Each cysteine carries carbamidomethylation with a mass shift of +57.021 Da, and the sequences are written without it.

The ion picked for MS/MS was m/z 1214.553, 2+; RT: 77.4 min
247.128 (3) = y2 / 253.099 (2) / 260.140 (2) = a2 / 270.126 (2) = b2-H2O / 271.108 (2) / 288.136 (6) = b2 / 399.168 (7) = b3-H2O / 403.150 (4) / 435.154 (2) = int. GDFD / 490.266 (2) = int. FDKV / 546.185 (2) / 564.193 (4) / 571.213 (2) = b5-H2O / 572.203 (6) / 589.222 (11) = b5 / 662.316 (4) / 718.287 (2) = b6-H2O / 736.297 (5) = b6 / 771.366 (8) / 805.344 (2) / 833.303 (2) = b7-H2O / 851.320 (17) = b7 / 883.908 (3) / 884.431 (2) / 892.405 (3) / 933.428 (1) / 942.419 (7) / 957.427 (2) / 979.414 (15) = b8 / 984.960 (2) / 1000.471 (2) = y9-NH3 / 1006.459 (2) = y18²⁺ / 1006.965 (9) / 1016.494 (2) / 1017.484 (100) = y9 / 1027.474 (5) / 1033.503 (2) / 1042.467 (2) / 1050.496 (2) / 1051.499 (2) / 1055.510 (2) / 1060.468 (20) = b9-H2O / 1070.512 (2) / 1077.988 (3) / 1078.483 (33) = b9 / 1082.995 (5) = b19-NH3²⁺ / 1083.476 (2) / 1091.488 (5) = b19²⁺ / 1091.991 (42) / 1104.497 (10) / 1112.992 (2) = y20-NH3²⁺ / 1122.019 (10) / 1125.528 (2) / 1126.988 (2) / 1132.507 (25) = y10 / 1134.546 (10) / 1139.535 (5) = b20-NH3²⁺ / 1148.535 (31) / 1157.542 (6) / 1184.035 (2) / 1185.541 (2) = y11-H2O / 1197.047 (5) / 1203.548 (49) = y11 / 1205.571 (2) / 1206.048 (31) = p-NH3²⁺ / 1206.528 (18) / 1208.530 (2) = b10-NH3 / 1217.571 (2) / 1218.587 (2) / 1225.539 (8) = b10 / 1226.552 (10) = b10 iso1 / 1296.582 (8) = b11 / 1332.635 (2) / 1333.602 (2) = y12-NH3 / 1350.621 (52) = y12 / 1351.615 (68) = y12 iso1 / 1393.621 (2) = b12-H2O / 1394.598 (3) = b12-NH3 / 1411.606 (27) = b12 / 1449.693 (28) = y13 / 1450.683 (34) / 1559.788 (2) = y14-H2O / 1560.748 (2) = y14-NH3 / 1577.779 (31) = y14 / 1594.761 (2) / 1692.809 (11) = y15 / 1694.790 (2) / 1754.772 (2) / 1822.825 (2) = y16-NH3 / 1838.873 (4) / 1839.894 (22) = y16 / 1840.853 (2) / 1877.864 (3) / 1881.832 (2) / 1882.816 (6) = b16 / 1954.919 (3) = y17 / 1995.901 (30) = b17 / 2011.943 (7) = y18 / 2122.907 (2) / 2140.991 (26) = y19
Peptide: WTEGDFDKVFADGREELGEIN(+0.98), likely, 80%
Observed mass: 2427.091 Da

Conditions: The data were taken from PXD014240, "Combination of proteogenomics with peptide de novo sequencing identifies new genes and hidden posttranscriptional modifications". The sample material stems from Sordaria macrospora. The sample: strain: R19027 (wild type); genotype: wild type; genome: PRJNA391581; material: mycelium; time: 7 days; medium: BMM liquid medium; method: trypsin digestion, pH 8. Peptides were generated by digestion with trypsin.